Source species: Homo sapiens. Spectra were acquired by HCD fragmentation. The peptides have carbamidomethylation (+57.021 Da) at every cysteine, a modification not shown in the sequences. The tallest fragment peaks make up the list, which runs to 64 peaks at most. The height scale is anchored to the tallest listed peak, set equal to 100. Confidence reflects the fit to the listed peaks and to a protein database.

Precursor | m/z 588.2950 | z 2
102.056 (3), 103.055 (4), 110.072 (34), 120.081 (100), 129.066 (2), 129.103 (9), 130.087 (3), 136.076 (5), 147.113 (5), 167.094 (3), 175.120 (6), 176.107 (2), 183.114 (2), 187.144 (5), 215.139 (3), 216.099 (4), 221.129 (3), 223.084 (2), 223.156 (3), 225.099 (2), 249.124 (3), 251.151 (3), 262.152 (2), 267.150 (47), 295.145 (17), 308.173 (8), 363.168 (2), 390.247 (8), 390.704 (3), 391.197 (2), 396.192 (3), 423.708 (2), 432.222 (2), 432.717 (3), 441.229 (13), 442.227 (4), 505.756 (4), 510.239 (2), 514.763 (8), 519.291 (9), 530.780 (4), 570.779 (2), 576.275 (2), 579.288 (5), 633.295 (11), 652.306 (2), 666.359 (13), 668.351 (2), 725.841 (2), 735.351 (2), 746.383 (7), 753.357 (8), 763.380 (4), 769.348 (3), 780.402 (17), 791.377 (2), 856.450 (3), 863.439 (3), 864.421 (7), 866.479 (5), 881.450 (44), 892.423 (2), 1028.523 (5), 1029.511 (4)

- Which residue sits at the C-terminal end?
  K, that is, lysine.

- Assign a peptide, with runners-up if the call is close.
  FFTNFESRK, 99%

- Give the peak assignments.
  imm(E) 102.06 | imm(F) 120.08 | y1-18 129.10 | y1-17 130.09 | y1 147.11 | TN internal 216.10 | FT-28 internal 221.13 | FT internal 249.12 | a2 267.15 | b2 295.15 | FTN internal 363.17 | y3 390.25 | y6^2 390.70 | b3 396.19 | y7-18^2 432.22 | y7-17^2 432.72 | y7^2 441.23 | y8-18^2 505.76 | b4 510.24 | y8^2 514.76 | y4 519.29 | parent-18^2 579.29 | y5 666.36 | y6-17 763.38 | y6 780.40 | y7-18 863.44 | y7-17 864.42 | y7 881.45 | y8 1028.52

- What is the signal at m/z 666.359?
  m/z 666.359 is identified as y5, representing the last 5 residues (FESRK), charge 1+.

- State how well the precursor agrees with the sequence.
  The calculated m/z comes out at 588.2958, for an error of -1.4 ppm.

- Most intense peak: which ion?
  m/z 120.081 is due to imm(F), that is, the immonium ion of phenylalanine.

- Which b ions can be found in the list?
  b2, b3 and b4.